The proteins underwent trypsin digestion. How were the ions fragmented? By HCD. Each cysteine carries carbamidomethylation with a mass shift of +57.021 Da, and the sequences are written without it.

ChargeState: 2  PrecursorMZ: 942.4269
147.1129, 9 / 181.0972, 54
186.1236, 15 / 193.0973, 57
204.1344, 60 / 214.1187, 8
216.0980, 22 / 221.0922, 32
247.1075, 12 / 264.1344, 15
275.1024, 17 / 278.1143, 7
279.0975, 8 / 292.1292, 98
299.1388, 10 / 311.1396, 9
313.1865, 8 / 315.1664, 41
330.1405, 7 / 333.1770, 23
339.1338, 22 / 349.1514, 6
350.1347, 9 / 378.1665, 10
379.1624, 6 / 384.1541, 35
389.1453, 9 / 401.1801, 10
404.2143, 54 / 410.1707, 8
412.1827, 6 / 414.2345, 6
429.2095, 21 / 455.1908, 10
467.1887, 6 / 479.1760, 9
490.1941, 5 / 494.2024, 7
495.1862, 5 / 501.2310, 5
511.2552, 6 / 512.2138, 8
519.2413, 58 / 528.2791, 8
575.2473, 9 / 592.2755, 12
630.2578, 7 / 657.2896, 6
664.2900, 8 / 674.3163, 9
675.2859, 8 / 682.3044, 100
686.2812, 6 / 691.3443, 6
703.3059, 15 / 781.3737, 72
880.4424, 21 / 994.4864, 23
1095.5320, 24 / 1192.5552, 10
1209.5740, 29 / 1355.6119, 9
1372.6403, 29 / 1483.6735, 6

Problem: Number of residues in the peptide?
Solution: Length: 16 residues.

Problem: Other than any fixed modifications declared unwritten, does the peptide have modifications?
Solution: No modification to report.

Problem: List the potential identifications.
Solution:
* GYYQYNTNVVYDAEGK 0.99

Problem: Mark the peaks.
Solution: [(147.1129, "y(1)+"), (204.1344, "y(2)+"), (333.1770, "y(3)+"), (404.2143, "y(4)+"), (519.2413, "y(5)+"), (682.3044, "y(6)+"), (781.3737, "y(7)+"), (880.4424, "y(8)+"), (994.4864, "y(9)+"), (1095.5320, "y(10)+"), (1209.5740, "y(11)+"), (1372.6403, "y(12)+"), (221.0922, "b(2)+"), (384.1541, "b(3)+"), (512.2138, "b(4)+"), (186.1236, "y(2)-H2O+"), (315.1664, "y(3)-H2O+"), (501.2310, "y(5)-H2O+"), (664.2900, "y(6)-H2O+"), (1192.5552, "y(11)-NH3+"), (1355.6119, "y(12)-NH3+"), (1483.6735, "y(13)-NH3+"), (494.2024, "b(4)-H2O+"), (495.1862, "b(4)-NH3+"), (193.0973, "a(2)+"), (214.1187, "int(NV)"), (216.0980, "int(NT)"), (264.1344, "int(YQ-CO)"), (278.1143, "int(YN)"), (279.0975, "int(YD)"), (292.1292, "int(YQ)"), (313.1865, "int(NVV)"), (330.1405, "int(NTN)"), (350.1347, "int(YDA)"), (378.1665, "int(VYD)"), (379.1624, "int(YNT)"), (414.2345, "int(TNVV)"), (429.2095, "int(NTNV)"), (455.1908, "int(YYQ)"), (479.1760, "int(YDAE)")]